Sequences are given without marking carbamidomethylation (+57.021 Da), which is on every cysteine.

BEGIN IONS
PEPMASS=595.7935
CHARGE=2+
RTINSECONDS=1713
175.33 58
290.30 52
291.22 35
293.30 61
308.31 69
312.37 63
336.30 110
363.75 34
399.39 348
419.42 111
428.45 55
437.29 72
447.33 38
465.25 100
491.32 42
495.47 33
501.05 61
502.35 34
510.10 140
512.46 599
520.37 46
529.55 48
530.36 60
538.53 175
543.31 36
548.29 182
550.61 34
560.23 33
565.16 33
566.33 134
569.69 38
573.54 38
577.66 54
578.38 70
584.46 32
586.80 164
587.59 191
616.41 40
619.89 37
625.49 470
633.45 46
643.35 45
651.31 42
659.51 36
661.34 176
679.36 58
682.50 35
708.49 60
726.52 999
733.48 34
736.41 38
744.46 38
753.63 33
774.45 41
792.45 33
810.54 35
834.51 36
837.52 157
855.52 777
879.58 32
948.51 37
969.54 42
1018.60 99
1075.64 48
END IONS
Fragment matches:
726.52,y6
855.52,y7
512.46,y4
625.49,y5
399.39,y3
548.29,b5-H2O
661.34,b6-H2O
538.53,y9^2
586.80,prec-H2O^2
837.52,y7-H2O
510.10,y8^2
566.33,b5
419.42,y7-H2O^2
336.30,b3
465.25,b4
1018.60,y8
437.29,a4
308.31,a3
312.37,y2
708.49,y6-H2O
679.36,b6
175.33,y1
1075.64,y9
774.45,b7-H2O
447.33,b4-H2O
792.45,b7
495.47,y4-NH3
879.58,b8
Rank 1: N(+0.98)GYETIISHR (prob. 0.99)
Modifications: deamidation on N1
Calculated monoisotopic mass: 1189.5728 Da
Share of listed intensity explained: 76%
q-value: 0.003

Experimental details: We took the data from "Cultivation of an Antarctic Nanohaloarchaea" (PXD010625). Proteins were digested with trypsin. Run on Orbitrap Fusion Lumos. Low-resolution MS/MS; allow 0.5 m/z on fragment masses.